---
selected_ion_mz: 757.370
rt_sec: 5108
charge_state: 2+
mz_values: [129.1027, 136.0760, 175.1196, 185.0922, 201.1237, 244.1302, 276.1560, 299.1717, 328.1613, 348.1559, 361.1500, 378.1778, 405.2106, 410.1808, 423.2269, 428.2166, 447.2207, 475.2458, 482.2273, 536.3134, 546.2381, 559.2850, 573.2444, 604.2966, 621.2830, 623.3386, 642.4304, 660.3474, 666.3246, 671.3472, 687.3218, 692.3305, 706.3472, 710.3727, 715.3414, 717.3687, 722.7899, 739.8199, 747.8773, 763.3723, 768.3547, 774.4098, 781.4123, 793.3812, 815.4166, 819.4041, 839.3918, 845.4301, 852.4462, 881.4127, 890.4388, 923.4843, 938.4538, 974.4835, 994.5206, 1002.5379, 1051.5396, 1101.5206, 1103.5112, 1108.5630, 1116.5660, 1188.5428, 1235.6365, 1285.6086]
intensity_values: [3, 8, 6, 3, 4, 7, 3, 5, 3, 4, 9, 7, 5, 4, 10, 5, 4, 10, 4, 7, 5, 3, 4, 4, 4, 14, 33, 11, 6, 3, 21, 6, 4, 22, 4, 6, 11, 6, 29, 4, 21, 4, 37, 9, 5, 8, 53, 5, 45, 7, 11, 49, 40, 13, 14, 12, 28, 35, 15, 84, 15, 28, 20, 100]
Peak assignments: 276.1560: y2 +EK, 423.2269: y3 +F, 536.3134: y4 +L, 623.3386: y5 +S, 710.3727: y6 +S, 781.4123: y7 +A, 852.4462: y8 +A, 923.4843: y9 +A, 994.5206: y10 +A, 1051.5396: y11 +G, 1108.5630: y12 +G, 129.1027: y1-H2O, 405.2106: y3-H2O, 573.2444: b8-H2O, 136.0760: imm Y
ID: YGGGAGGAAAASSLFEK (99%)
Matched intensity: 35%
Protein: Fructose-bisphosphate aldolase (BN1205_061250, B9PW35)
Precursor neutral mass: 1512.725 Da
Order not shown by the fragments: Y1-A5, E16-K17

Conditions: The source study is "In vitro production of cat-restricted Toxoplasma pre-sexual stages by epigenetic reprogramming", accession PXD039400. The study's record names Homo sapiens and Toxoplasma gondii RH. The sample was digested using trypsin. These spectra were measured on Q Exactive HF.